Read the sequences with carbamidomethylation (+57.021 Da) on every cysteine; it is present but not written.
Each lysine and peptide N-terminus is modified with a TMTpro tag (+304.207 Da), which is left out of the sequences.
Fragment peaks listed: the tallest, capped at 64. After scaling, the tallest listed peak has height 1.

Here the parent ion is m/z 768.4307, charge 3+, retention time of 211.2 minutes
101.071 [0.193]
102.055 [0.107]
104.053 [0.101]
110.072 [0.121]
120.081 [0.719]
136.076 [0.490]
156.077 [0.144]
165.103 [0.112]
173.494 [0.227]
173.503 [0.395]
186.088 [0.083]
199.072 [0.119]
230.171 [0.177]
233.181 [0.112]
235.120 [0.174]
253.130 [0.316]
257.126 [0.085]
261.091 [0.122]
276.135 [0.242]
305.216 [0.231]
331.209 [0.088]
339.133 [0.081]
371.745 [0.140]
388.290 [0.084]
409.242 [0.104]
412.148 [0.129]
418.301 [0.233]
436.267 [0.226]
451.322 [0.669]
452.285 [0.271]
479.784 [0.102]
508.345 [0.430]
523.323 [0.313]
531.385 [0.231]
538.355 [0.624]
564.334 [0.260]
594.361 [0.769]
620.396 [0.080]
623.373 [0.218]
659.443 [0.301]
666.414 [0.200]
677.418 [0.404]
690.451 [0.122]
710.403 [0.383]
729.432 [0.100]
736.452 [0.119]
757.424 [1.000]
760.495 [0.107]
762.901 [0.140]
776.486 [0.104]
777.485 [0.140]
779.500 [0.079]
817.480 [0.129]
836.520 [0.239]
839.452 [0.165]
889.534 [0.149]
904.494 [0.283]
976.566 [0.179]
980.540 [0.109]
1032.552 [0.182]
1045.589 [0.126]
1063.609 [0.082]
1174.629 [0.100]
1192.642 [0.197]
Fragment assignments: 101.071 -> Q immonium, 102.055 -> E immonium, 120.081 -> F immonium, 305.216 -> intact tag, 418.301 -> b1, 451.322 -> y1, 531.385 -> b2, 538.355 -> y2, 659.443 -> b3, 666.414 -> y3, 760.495 -> b4, 779.500 -> y4, 836.520 -> y5, 889.534 -> b5, 976.566 -> b6, 1045.589 -> b7-H2O, 1063.609 -> b7, 1174.629 -> b8-H2O, 1192.642 -> b8
Sequence: LLQTESSEFQGLQSK
Estimated confidence: 0.99
Mods: only the fixed ones; Molecular formula: C89[13C]14H169N21[15N]4O33; Monoisotopic mass: 2302.2666 Da; Error: +1.6 ppm; Intensity explained: 33%; Protein match: Inhibitor of nuclear factor kappa-B kinase-interacting protein (Ikbip, Q9DBZ1)
Probably mixed in: EAIQAYSESLMSPAAK, 3+, precursor 768.75. Ions: 690.451 -> y4, 777.485 -> y5, 817.480 -> b5, 980.540 -> b6

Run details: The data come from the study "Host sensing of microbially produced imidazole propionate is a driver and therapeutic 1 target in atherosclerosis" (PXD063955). organism=Mus musculus. Proteins were digested with trypsin. Spectra from Orbitrap Fusion, fragmentation method HCD.